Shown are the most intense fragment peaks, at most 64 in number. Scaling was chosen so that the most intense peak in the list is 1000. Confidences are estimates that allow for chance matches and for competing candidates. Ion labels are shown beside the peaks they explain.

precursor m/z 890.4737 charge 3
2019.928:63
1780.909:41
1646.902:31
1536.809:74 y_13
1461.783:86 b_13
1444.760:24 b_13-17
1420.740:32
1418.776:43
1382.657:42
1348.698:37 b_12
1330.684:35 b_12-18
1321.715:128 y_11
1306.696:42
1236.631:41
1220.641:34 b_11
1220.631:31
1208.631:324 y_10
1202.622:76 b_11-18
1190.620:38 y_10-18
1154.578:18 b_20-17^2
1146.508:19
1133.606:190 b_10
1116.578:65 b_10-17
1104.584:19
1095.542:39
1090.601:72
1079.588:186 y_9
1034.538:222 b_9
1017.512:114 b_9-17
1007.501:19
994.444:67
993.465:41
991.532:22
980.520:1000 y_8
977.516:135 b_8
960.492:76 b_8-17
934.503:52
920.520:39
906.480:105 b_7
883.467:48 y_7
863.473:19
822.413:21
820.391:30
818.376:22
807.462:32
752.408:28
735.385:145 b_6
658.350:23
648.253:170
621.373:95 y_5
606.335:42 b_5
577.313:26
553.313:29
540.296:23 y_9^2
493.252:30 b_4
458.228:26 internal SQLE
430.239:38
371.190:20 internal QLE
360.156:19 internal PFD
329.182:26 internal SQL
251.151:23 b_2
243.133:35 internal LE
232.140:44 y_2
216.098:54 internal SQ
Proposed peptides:
#1 HINQLEK[Carbamyl]AGVSQLEVPFDYLIGR | 0.90
Modifications: carbamylation on K7
Precursor mass error: +0.7 ppm
Matched intensity: 75%
Organism: Pseudomonas aeruginosa
Neutral mass: 2668.399 Da
Residues whose order the peaks leave open: H1-I2, N3-Q4, F17-D18, Y19-I21, G22-R23

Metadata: The sample derives from Pseudomonas aeruginosa BWHPSA046. Conditions of this sample: strain: PAO1; material: total cell lysate; extract: streptavidin enrichment of desthiobiotin-clicked proteins. The proteins had been digested by trypsin. Instrument: Q Exactive Plus. The software merged each recognised isotope cluster into one peak at charge 1.